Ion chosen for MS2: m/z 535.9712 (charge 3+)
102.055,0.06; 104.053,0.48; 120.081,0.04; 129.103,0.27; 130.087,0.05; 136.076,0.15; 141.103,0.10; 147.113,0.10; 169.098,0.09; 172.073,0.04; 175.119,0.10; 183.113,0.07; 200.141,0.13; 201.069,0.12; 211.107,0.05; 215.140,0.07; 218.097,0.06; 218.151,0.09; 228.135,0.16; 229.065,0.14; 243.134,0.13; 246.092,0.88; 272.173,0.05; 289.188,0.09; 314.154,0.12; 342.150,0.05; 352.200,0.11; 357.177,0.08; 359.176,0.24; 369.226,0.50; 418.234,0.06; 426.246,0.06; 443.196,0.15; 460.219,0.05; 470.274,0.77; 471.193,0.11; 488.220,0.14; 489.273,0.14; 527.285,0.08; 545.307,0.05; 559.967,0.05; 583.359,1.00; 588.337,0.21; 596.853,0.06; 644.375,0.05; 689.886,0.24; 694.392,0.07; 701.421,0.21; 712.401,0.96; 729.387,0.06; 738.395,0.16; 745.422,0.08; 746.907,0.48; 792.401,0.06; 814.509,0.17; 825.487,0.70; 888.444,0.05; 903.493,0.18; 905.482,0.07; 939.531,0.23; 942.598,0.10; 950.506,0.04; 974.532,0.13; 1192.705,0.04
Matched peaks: [(102.06, "imm E"), (129.10, "y1-H2O"), (130.09, "y1-NH3"), (136.08, "imm Y"), (147.11, "y1"), (200.14, "a2"), (211.11, "b2-NH3"), (218.15, "y2"), (228.14, "b2"), (289.19, "y3"), (418.23, "y4"), (489.27, "y5"), (588.34, "y6"), (596.85, "y11++"), (689.89, "y13++"), (701.42, "y7"), (738.40, "y14-NH3++"), (746.91, "y14++"), (792.40, "b7"), (814.51, "y8"), (888.44, "b8-NH3"), (905.48, "b8"), (942.60, "y9"), (1192.71, "y11")]
Suggested sequence: INGESYKIIVAEAAK [high, 99%]
Molecular formula: C72H120N18O23; Theoretical neutral mass: 1604.8774 Da; Precursor mass error: +9.0 ppm; Observed mass: 1604.892 Da; Cleavage: one end was not made by the enzyme; Order taken from the database: G3-E4, S5-Y6

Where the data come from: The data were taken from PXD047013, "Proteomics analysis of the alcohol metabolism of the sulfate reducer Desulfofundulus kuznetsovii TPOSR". The biological source of the sample is Desulfofundulus sp. TPOSR. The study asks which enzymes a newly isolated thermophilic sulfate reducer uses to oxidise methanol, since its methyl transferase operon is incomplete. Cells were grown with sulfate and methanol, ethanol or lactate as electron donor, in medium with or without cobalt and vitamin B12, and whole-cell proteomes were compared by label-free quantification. Sample conditions: strain: TPOSR (DSM 110707); genome: GCF_011393055.1; material: cells; treatment: lactate (20 mM) as electron donor; time: mid-exponential phase. Proteins were subjected to digestion with trypsin. Fragmentation by HCD; spectra measured on Orbitrap Exploris 480.